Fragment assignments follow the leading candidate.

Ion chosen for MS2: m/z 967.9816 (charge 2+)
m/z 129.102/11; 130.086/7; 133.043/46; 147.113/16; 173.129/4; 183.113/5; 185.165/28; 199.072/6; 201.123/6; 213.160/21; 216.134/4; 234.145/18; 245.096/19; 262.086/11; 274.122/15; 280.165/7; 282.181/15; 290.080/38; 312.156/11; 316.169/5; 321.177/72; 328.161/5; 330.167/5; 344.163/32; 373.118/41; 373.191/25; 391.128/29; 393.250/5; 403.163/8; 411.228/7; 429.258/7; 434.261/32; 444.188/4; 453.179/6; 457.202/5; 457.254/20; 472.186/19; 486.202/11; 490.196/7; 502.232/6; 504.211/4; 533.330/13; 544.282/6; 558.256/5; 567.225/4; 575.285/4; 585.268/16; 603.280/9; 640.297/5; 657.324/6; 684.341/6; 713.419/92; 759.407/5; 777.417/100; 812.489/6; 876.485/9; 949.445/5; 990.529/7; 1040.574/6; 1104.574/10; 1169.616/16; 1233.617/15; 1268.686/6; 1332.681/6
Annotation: y1-H2O at 129.102 | y1-NH3 at 130.086 | immonium C(cam) at 133.043 | y1 at 147.113 | int. TV-CO at 173.129 | int. TV-H2O at 183.113 | a2 at 185.165 | int. TV at 201.123 | b2 at 213.160 | y2-H2O at 216.134 | y2 at 234.145 | int. PM[Oxidation] at 245.096 | int. C[Carbamidomethyl]E-CO at 262.086 | int. LC[Carbamidomethyl] at 274.122 | int. C[Carbamidomethyl]E at 290.080 | int. ETV-H2O at 312.156 | y3 at 321.177 | int. NNV at 328.161 | int. ETV at 330.167 | int. VPM[Oxidation] at 344.163 | int. C[Carbamidomethyl]ET-H2O at 373.118 | b3 at 373.191 | int. C[Carbamidomethyl]ET at 391.128 | int. LC[Carbamidomethyl]E at 403.163 | y4 at 434.261 | int. VENN at 457.202 | int. C[Carbamidomethyl]ETV at 490.196 | b4 at 502.232 | int. LC[Carbamidomethyl]ET at 504.211 | y5 at 533.330 | int. PM[Oxidation]VIS at 544.282 | a5 at 575.285 | b5-H2O at 585.268 | b5 at 603.280 | b6-H2O at 684.341 | y7-CH4SO at 713.419 | y7-H2O at 759.407 | y7 at 777.417 | y8-CH4SO at 812.489 | y8 at 876.485 | y9 at 990.529 | y10-CH4SO at 1040.574 | y10 at 1104.574 | y11-CH4SO at 1169.616 | y11 at 1233.617 | y12-CH4SO at 1268.686 | y12 at 1332.681
First choice: VLC[Carbamidomethyl]ETVENNVPM[Oxidation]VISSK (prob. 99%)
PTMs: carbamidomethylation on C3 and oxidation on M12
Elemental formula: C81H139N21O29S2
Calculated monoisotopic mass: 1933.9489 Da
Intensity explained: 86%
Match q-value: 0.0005
Protein match: NOC3-like protein (LOC118277965, A0A9R0DGV9)
Protein positions: 792-808
Species: Spodoptera frugiperda
Neutral mass: 1933.949 Da
Residues whose order the peaks leave open: V1-L2, P11-M12

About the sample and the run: Species listed for the study: Spodoptera frugiperda and Trichoplusia ni. Conditions of this sample: strain: Sf21; material: cells; extract: tryptic peptides, high pH reversed-phase prefractionated; method: MaxQuant Andromeda peak list, HCD FTMS. The sample was digested using trypsin. Note that fragments of known charge are reported as if singly charged.